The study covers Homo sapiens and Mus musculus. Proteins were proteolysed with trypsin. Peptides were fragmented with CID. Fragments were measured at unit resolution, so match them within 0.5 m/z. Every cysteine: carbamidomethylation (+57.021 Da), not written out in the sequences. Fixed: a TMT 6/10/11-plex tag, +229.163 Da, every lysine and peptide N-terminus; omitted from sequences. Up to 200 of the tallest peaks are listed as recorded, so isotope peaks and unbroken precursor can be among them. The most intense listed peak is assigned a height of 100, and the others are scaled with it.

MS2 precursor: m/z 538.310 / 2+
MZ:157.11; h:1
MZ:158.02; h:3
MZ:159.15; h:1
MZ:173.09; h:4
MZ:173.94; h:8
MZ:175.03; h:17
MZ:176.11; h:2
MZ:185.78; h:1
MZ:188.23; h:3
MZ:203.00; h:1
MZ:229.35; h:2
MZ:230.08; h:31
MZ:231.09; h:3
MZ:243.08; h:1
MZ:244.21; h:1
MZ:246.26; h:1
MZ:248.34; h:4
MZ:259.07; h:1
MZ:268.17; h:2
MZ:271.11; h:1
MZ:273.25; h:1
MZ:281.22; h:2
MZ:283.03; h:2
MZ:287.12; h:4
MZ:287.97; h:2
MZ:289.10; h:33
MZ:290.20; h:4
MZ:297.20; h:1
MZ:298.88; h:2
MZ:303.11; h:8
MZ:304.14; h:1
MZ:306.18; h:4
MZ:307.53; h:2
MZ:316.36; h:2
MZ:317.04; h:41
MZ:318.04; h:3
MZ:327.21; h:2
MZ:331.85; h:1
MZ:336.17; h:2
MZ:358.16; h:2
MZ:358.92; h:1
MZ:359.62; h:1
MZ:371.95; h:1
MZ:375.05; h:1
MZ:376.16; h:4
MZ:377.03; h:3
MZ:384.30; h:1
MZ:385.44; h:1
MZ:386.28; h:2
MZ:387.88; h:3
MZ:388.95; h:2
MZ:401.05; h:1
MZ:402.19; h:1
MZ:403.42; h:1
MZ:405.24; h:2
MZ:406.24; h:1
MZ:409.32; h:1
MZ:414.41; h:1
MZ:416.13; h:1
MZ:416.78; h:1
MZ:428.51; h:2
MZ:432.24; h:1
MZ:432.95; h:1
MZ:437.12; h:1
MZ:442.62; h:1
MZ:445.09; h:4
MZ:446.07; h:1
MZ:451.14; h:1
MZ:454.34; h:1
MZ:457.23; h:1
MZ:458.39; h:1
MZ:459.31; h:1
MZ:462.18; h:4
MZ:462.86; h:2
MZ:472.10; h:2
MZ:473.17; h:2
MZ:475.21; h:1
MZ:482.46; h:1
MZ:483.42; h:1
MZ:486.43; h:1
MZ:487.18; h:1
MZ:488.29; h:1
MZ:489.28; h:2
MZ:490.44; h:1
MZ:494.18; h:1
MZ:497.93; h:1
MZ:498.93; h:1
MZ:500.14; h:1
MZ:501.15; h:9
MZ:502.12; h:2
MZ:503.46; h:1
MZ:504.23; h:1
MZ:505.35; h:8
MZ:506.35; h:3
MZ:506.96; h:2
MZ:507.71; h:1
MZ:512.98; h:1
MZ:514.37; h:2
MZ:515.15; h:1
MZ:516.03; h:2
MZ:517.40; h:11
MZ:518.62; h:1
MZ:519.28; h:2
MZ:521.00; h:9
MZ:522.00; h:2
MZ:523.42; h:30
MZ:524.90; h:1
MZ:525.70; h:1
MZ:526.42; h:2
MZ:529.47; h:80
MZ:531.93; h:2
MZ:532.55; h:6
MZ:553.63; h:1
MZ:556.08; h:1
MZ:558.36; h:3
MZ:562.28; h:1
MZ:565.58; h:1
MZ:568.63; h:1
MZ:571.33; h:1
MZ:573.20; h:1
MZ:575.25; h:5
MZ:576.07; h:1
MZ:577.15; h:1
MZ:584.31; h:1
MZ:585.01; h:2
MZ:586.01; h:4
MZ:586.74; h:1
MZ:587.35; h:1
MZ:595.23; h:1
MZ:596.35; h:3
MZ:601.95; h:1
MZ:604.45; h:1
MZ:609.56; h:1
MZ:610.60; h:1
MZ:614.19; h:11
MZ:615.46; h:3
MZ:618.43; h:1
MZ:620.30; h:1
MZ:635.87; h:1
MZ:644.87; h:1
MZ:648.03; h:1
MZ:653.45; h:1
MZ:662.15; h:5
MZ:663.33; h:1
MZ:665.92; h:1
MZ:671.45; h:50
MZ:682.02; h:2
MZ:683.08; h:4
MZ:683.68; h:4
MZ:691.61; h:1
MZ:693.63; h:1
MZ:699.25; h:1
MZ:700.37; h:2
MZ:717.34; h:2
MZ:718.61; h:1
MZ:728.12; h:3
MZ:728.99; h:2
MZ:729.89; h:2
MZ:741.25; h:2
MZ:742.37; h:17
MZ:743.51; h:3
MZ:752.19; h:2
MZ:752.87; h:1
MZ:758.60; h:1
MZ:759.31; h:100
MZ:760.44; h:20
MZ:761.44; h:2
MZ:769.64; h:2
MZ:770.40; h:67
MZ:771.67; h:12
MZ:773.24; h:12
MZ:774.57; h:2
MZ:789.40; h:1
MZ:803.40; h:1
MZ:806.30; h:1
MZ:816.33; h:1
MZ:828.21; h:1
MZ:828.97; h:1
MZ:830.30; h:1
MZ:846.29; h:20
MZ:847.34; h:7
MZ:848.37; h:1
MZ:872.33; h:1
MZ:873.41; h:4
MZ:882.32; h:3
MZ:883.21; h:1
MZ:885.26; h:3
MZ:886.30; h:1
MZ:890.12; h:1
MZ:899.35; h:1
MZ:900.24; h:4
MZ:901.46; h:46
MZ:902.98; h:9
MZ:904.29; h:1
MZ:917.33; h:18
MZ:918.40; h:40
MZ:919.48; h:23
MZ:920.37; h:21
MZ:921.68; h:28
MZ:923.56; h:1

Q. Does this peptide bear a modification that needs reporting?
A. Modifications to report: none.

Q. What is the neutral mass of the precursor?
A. Multiplying (m/z − 1.00728) by 2 gives a neutral mass of 1074.605 Da.

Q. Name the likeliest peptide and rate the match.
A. SPSLGVMR [99%]

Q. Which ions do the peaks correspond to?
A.
mz,ion
759.31,y7+
529.47,prec-H2O++
770.40,b6+
671.45,b5+
901.46,b7+
317.04,b1+
289.10,a1+
760.44,y7+ iso1
175.03,y1+
742.37,a6+ or y7-NH3+
614.19,b4+
501.15,b3+
575.25,y5+
445.09,y4-NH3+
462.18,y4+
873.41,a7+
306.18,y2+
596.35,b4-H2O+
158.02,y1-NH3+
502.12,b3+ iso1
473.17,a3+
446.07,y4-NH3+ iso1
576.07,y5+ iso1

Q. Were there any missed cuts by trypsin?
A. Missed cleavages: none.

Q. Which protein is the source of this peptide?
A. Fructosamine-3-kinase (Fn3k, Q9ER35, Mus musculus), residues 298 to 305.